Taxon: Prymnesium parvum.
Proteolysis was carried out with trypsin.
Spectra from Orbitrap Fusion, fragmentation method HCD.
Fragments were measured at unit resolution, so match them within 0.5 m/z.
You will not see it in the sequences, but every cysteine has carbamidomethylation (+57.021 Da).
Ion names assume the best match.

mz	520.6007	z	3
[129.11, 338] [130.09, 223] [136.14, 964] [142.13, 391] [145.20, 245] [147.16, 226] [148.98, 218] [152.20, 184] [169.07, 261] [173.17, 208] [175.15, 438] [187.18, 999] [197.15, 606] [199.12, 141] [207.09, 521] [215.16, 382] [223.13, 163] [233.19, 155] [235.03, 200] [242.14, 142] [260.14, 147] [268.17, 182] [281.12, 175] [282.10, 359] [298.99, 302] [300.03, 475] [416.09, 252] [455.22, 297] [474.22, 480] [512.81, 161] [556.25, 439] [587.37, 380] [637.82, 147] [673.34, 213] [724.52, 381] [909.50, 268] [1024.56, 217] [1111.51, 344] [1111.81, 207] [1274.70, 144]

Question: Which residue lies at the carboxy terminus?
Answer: R = arginine.

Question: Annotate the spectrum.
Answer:
175.15 y1 +R
474.22 y3 +WL
587.37 y4 +L
724.52 y5 +H
909.50 y7 +GQ
455.22 y7++
1024.56 y8 +D
512.81 y8++
1111.51 y9 +S
556.25 y9++
1274.70 y10 +Y
637.82 y10++
673.34 y11++ +A
215.16 b2 +LT
197.15 b2-H2O
268.17 b3-H2O
187.18 a2
136.14 immonium Y

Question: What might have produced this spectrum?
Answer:
#1 LTAYSDGQHLWLR (confident, 99%)

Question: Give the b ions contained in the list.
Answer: b2.

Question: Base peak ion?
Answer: The annotation at m/z 187.18 is a2, which stands for the first 2 residues (LT), charge 1+, minus CO.